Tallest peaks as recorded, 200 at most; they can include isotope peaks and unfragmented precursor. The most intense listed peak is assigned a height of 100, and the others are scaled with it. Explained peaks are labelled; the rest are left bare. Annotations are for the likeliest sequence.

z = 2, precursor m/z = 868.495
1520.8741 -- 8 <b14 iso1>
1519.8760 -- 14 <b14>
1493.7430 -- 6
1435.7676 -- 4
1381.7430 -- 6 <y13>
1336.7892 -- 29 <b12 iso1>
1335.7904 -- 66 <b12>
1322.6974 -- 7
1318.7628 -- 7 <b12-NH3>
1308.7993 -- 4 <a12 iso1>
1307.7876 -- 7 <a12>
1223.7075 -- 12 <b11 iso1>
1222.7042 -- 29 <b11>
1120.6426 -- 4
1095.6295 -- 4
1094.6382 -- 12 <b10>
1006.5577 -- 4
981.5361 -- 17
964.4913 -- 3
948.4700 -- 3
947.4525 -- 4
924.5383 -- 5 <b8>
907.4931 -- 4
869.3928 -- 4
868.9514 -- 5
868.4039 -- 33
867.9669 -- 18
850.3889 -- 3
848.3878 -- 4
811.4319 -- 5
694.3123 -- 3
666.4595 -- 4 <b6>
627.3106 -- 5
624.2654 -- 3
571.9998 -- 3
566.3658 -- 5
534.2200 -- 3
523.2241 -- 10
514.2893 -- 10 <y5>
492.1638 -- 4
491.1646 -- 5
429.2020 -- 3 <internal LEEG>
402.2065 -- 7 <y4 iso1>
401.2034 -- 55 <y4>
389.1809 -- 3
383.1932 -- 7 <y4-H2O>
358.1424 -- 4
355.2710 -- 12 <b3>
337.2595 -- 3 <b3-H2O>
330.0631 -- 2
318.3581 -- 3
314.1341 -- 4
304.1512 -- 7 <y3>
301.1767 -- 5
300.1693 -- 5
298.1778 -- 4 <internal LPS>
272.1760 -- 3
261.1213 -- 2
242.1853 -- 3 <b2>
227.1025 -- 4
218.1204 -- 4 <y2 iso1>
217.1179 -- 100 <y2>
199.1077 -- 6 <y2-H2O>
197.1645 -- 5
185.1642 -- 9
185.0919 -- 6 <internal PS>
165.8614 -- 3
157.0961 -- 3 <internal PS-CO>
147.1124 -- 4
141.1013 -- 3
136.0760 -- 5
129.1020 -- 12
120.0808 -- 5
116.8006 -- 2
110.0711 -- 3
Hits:
- KIIPTLEEGLQLPSPT - 99%
Mods: none; Share of listed intensity explained: 62%; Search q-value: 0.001; Cleavage: one end was not made by the enzyme; Order not fixed by the main ion series: K1-I2, P4-L6, G9-L10, P15-T16

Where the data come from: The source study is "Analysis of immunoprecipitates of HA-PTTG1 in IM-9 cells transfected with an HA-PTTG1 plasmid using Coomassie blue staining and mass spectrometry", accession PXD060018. This one is from Homo sapiens. Experimental condition: strain: IM-9; material: cells; genotype: overexpression of HA-PTTG1; treatment: anti-HA immunoprecipitation (bait HA-PTTG1); extract: anti-HA agarose immunoprecipitate, SDS-PAGE gel bands. Digestion was done with trypsin. Precursors were fragmented using HCD; instrument: LTQ Orbitrap.